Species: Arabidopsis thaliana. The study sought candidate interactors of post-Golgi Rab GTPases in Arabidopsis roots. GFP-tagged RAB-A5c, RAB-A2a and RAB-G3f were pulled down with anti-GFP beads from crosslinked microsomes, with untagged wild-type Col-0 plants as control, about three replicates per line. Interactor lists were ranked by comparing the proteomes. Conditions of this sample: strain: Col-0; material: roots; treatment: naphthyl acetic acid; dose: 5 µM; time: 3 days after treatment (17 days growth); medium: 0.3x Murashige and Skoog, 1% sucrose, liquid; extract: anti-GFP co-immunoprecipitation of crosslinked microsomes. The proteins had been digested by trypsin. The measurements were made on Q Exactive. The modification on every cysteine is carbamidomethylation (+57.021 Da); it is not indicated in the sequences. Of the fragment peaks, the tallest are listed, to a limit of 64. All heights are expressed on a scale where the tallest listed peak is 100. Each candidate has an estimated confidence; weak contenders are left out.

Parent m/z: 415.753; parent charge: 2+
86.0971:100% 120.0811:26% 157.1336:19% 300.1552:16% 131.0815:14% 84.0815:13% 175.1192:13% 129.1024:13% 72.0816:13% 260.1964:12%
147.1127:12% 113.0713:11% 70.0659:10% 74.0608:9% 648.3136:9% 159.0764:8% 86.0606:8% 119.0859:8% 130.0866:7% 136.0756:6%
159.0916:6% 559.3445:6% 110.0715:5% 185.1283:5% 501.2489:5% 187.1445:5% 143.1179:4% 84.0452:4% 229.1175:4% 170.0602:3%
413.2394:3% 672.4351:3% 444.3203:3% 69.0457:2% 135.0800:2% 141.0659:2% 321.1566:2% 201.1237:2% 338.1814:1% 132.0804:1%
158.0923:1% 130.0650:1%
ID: GTLDAILK (confidence 0.99)
Chemical formula: C37H67N9O12
Monoisotopic mass: 829.4909 Da
Matched intensity: 63%
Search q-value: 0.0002
Observed mass: 829.491 Da
Annotation:
86.0971:100% [immonium L/I] 120.0811:26% [n/a] 157.1336:19% [int AI-CO] 300.1552:16% [int LDA] 131.0815:14% [a2+] 84.0815:13% [immonium K-NH3] 175.1192:13% [n/a] 129.1024:13% [y1-H2O+] 72.0816:13% [n/a] 260.1964:12% [y2+]
147.1127:12% [y1+] 113.0713:11% [n/a] 70.0659:10% [n/a] 74.0608:9% [immonium T] 648.3136:9% [n/a] 159.0764:8% [b2+] 86.0606:8% [n/a] 119.0859:8% [n/a] 130.0866:7% [y1-NH3+] 136.0756:6% [n/a]
159.0916:6% [n/a] 559.3445:6% [y5+] 110.0715:5% [n/a] 185.1283:5% [int AI] 501.2489:5% [n/a] 187.1445:5% [n/a] 143.1179:4% [n/a] 84.0452:4% [n/a] 229.1175:4% [int LD] 170.0602:3% [n/a]
413.2394:3% [int LDAI] 672.4351:3% [y6+] 444.3203:3% [y4+] 69.0457:2% [n/a] 135.0800:2% [n/a] 141.0659:2% [b2-H2O+] 321.1566:2% [n/a] 201.1237:2% [int LD-CO] 338.1814:1% [n/a] 132.0804:1% [n/a]
158.0923:1% [n/a] 130.0650:1% [n/a]